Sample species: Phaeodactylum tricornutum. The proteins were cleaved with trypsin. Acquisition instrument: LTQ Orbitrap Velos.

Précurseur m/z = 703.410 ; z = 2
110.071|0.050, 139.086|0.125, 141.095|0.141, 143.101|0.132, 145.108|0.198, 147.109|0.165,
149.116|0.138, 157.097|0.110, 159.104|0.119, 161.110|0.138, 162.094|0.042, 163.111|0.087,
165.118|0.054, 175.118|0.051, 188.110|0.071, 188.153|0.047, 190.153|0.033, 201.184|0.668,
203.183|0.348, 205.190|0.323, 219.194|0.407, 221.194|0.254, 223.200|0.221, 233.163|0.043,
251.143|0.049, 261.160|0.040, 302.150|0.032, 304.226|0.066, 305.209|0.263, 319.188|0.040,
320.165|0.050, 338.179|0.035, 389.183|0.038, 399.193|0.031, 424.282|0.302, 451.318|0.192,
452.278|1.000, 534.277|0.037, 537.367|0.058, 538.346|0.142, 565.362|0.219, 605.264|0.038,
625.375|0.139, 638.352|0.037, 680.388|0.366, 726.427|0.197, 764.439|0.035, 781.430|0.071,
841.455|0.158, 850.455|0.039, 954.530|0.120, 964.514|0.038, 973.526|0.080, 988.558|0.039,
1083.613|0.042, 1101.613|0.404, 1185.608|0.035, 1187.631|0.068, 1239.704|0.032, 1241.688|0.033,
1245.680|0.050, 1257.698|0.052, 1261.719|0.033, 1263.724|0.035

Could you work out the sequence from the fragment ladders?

The precursor has m/z 703.410 and charge 2+, which gives a neutral mass of 1404.805 Da.

With water plus a proton (19.018) as the starting point, the y ladder from the C-terminus reads:
y1 451.318: +432.300 = K(+304.21)
y2 538.346: +87.028 = S
y3 625.375: +87.029 = S
y4 726.427: +101.052 = T
y5 841.455: +115.028 = D
y6 954.530: +113.075 = L/I
From the final y ion to the whole peptide (MH+): 451.28 = F with the terminal +304.21

b ions: N-terminus first, starting mass one proton (1.007):
b1 452.278: +451.271 = F with the terminal +304.21
b2 565.362: +113.084 = L/I
b3 680.388: +115.026 = D
b4 781.430: +101.042 = T
Step from the last b ion to MH+ less water: 606.37 = a gap, left open

(itraq8)-FIDTSSK(itraq8), calculated mass 1404.807 Da, is the peptide that was matched. The masses do not tell L from I, so that choice is not read from the ladders.

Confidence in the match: 0.99
Fragment assignments: {"b1+": 452.28, "b3+": 680.39, "a1+": 424.28, "cleaved tag": 305.21, "b2+": 565.36, "y4+": 726.43, "y1+": 451.32, "y5+": 841.46, "y2+": 538.35, "y3+": 625.38, "y6+": 954.53, "b4+": 781.43, "a2+": 537.37, "b5-H2O+": 850.46}